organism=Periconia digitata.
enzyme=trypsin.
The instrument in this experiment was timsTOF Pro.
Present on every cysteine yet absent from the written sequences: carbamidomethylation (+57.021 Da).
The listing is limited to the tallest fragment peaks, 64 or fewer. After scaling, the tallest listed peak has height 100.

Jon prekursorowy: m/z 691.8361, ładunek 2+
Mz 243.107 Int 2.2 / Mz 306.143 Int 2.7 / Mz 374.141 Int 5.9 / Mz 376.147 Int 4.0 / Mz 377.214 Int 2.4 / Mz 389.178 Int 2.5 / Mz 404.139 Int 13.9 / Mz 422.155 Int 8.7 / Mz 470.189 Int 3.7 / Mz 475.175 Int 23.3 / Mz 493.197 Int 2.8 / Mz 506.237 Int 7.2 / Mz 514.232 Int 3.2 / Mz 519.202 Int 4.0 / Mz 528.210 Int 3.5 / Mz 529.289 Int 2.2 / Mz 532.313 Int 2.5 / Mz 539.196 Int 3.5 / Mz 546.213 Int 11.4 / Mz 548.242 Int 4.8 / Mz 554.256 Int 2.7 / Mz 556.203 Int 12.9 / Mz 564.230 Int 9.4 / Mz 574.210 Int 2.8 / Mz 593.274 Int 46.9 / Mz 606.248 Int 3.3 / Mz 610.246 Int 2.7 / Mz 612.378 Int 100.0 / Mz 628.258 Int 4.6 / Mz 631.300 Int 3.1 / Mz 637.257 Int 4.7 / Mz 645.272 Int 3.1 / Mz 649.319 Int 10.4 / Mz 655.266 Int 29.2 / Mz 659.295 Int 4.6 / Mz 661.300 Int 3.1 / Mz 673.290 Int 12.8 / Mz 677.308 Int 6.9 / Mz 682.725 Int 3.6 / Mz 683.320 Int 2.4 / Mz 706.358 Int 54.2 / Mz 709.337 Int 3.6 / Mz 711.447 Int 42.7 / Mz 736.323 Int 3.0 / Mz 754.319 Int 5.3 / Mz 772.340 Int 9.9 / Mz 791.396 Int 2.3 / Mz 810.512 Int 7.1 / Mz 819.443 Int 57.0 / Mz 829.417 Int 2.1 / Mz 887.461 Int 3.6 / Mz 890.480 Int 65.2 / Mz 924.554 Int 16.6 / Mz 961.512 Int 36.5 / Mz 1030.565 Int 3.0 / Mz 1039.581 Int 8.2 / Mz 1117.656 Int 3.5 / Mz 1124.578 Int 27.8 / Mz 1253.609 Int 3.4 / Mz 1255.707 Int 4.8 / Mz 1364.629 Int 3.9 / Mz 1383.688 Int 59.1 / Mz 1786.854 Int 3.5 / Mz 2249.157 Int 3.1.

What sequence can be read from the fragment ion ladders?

Precursor at m/z 691.8361 and 2+, hence neutral mass 1381.658 Da.

Start at 19.018 (water plus a proton) and follow the y series from the C-terminus:
y 506.237: +487.219 = residues left unassigned
y 593.274: +87.037 = S
y 706.358: +113.084 = L/I
y 819.443: +113.085 = L/I
y 890.480: +71.037 = A
y 961.512: +71.032 = A
y 1124.578: +163.066 = Y
y 1253.609: +129.031 = E
Final y -> MH+: 129.06 = E

The b ladder begins at 1.007 (a proton) and is read from the N-terminus:
b 422.155: +421.148 = residues left unassigned
b 493.197: +71.042 = A
b 564.230: +71.033 = A
b 677.308: +113.078 = L/I

These singly charged ions give only part of the sequence: EEYAALLS[487.219 Da]. Mass does not tell L from I, so L stands for either.

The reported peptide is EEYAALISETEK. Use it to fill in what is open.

487.219 Da is ETEK, whose residues add up to 487.228.
The peptide's calculated mass is 1381.661 Da.

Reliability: 99%
Labelled peaks: y8 (890.480), y7 (819.443), y6 (706.358), y5 (593.274), y9 (961.512), y10 (1124.578), b4-H2O (475.175), b3-H2O (404.139), b5-H2O (546.213), a6 (649.319), b5 (564.230), b3 (422.155), y4 (506.237), b6 (677.308), b6-H2O (659.295), y11 (1253.609), b4 (493.197), internal-YAA (306.143), precursor-NH3 2+ (683.320)
Looks chimeric with: EAGSDNVVPQLVR, 2+, precursor 692.36. Ions: b6 (574.210), y5 (612.378), y6 (711.447), b8 (772.340), y7 (810.512), y8 (924.554), y9 (1039.581)